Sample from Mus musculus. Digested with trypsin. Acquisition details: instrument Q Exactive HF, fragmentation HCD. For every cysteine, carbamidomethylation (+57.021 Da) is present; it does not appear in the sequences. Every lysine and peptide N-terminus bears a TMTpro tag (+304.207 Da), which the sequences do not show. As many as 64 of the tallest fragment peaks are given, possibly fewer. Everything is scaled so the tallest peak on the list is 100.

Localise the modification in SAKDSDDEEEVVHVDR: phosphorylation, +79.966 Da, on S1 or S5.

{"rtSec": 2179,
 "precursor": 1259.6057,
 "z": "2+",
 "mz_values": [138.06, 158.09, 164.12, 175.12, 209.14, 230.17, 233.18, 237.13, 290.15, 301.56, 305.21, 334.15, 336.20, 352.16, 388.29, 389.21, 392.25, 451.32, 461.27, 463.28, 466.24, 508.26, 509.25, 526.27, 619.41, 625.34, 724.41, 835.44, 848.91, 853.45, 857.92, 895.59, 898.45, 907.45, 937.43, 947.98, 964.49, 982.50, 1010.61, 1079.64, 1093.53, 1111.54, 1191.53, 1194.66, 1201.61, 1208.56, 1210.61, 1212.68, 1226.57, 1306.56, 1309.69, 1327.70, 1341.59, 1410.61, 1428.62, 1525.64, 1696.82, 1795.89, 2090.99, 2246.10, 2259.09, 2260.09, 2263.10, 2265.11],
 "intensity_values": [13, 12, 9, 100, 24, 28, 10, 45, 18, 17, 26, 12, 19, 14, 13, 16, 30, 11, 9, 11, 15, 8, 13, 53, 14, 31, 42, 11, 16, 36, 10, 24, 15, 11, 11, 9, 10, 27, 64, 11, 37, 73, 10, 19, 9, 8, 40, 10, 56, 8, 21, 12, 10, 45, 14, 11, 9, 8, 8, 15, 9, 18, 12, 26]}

The ions b1 at 392.25, b3 at 895.59 and b4 at 1010.61 fit S5 and not S1. The modification lies on S5, hence SAKDS(ph)DDEEEVVHVDR.

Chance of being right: 99%
Interpreted peaks: 158.09 = y1-NH3, 175.12 = y1, 209.14 = int(VH-CO), 237.13 = int(VH), 290.15 = y2, 305.21 = cleaved tag, 336.20 = int(VVH), 352.16 = int(HVD), 389.21 = y3, 392.25 = b1, 463.28 = b2, 508.26 = y4-H2O, 509.25 = y4-NH3, 526.27 = y4, 625.34 = y5, 724.41 = y6, 835.44 = y7-H2O, 848.91 = b10-H3PO4^2+, 853.45 = y7, 895.59 = b3, 898.45 = b11-H3PO4^2+, 947.98 = b12-H3PO4^2+, 964.49 = y8-H2O, 982.50 = y8, 1010.61 = b4, 1079.64 = b5-H3PO4, 1093.53 = y9-H2O, 1111.54 = y9, 1194.66 = b6-H3PO4, 1208.56 = y10-H2O, 1210.61 = p-H3PO4^2+, 1226.57 = y10, 1309.69 = b7-H3PO4, 1341.59 = y11, 1410.61 = y12-H3PO4, 1525.64 = y13-H3PO4, 1696.82 = b10-H3PO4, 1795.89 = b11-H3PO4, 2246.10 = b15-H3PO4